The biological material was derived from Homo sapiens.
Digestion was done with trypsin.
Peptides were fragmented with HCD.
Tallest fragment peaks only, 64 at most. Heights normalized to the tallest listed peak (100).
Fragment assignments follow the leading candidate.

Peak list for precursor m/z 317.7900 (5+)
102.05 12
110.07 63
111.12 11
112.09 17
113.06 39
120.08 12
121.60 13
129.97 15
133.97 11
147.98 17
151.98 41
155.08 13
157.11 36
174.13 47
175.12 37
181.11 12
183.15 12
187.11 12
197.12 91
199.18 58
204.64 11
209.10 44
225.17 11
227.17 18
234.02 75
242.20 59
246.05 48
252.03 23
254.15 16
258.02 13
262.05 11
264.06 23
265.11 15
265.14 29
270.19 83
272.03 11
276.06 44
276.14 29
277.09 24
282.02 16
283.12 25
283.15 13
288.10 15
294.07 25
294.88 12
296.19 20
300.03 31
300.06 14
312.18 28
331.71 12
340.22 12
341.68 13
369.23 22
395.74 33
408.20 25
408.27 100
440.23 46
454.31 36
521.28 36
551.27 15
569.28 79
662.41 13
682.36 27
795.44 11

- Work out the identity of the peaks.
    175.12 y1+ +R
  312.18 y2+ +H
  440.23 y3+ +Q
  569.28 y4+ +E
  682.36 y5+ +L
  341.68 y5++
  795.44 y6+ +L
  270.19 b2+ +RI
  454.31 b4+ +IA
  296.19 b5++ +H
  662.41 b6+ +A
  331.71 b6++
  395.74 b7++ +Q
  157.11 y1-H2O+
  551.27 y4-H2O+
  276.14 y4-H2O++
  242.20 a2+
  408.20 int(AHAQ)
  102.05 immonium E
  110.07 immonium H
  112.09 immonium R-NH3

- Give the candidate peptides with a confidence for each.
  * RIIAHAQLLEQHR	0.90

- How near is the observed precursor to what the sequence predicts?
  Taking 317.7874 as the calculated m/z, the error equals +8.0 ppm.

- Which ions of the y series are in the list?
  y1, y2, y3, y4, y5 and y6.

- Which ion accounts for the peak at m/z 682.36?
  At m/z 682.36 the ion is y5+, which denotes the last 5 residues (LEQHR), charge 1+.

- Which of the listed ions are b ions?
  b2, b4, b5, b6 and b7.